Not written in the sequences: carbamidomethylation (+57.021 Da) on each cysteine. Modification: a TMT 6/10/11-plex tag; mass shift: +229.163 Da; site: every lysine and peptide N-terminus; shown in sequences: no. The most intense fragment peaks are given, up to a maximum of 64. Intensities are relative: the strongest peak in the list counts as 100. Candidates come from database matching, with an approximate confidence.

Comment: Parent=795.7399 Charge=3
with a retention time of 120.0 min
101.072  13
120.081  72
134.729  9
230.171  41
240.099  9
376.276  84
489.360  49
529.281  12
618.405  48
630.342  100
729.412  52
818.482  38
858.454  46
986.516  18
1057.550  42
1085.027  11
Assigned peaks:
* 376.28 = y1
* 489.36 = y2
* 618.41 = y3
* 818.48 = y5
* 630.34 = b4
* 729.41 = b5
* 858.45 = b6
* 986.52 = b7
* 1057.55 = b8
* 101.07 = Q immonium
* 120.08 = F immonium
* 230.17 = whole tag
Possible sequences: {"NATNVEQAFMTMAEEIK": 0.99}
Modified residues: only the fixed ones
Mass error: -6.0 ppm
Taxon: Danio rerio
Precursor neutral mass: 2384.198 Da

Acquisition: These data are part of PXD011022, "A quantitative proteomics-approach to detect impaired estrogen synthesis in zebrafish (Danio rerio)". The sample is from Danio rerio. Sample details: material: testis; time: 21 days exposure. The peptides come from proteins digested with trypsin. Mass spectrometer: Q Exactive.